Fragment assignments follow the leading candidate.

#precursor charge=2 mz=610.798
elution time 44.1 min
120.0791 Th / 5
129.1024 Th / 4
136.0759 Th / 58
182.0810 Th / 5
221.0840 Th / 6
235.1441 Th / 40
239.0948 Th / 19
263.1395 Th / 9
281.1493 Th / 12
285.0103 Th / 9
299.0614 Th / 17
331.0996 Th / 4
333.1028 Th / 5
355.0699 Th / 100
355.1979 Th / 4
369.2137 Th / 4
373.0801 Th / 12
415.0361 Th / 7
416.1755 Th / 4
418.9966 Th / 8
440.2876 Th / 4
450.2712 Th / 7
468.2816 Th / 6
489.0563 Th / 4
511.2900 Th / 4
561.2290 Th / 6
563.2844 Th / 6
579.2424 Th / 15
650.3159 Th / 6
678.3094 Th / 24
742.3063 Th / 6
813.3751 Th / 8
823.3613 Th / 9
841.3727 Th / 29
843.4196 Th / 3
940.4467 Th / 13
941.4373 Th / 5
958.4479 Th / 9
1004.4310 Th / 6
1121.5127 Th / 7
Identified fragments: y2 281.1493, y7 843.4196, y8 958.4479, y9 1121.5127, b2 263.1395, b6 678.3094, b7 841.3727, b8 940.4467, y8-NH3 941.4373, b7-H2O 823.3613, a2 235.1441, a6 650.3159, a7 813.3751, int DDGK 416.1755, imm(Y) 136.0759
Leading candidate: VYDDGKYVYV [confident]
PTMs: none | Theoretical neutral mass: 1219.5761 Da | Intensity explained: 46% | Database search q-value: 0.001 | Source protein: Ribosomal protein S6 kinase alpha-3 (RPS6KA3, P51812) | Location: 482-491 | Neutral mass: 1219.581 Da | Order taken from the database: D4-K6, Y9-V10

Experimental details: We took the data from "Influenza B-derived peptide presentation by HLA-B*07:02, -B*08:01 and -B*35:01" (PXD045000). Origin (species): Homo sapiens. Sample conditions: strain: C1R.B*35:01; material: B-lymphoblastoid cells; genotype: transfected with HLA-B*35:01; treatment: uninfected; extract: HLA class I peptides immunopurified with W6/32 antibody; fraction: pool 6. Which protease was used? None; the peptides were measured undigested. Measured on Q Exactive.